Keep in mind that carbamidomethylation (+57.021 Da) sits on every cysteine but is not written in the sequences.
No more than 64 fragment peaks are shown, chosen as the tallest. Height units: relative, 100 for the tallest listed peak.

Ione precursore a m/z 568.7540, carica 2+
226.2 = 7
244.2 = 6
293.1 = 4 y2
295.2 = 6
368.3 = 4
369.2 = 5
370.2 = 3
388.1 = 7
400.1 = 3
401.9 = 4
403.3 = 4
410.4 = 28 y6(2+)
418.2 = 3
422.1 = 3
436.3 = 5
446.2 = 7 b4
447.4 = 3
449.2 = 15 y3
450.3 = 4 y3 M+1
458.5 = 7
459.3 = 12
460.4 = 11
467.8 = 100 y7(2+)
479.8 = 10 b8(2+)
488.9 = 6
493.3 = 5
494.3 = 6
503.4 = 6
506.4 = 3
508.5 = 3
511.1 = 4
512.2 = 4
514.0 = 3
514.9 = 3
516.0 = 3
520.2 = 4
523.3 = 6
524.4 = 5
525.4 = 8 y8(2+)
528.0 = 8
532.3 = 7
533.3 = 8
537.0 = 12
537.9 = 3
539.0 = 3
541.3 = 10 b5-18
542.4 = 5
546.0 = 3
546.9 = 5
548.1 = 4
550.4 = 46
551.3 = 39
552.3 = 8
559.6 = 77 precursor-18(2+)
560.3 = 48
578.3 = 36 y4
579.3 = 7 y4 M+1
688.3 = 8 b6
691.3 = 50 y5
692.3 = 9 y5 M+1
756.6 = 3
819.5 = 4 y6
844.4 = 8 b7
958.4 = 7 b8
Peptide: SDDKLERNC - secure
Chemical formula: C43H73N15O19S
Precursor error: +0.6 ppm
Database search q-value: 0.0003
From protein: Atrial natriuretic peptide receptor 3 (NPR3, P17342)
Organism: Homo sapiens
Measured neutral mass: 1135.493 Da
Specificity: one end was not made by the enzyme

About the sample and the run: The biological source of the sample is Homo sapiens. The proteins were cleaved with chymotrypsin. Ions fragmented via CID. Fragment tolerance: 0.5 m/z.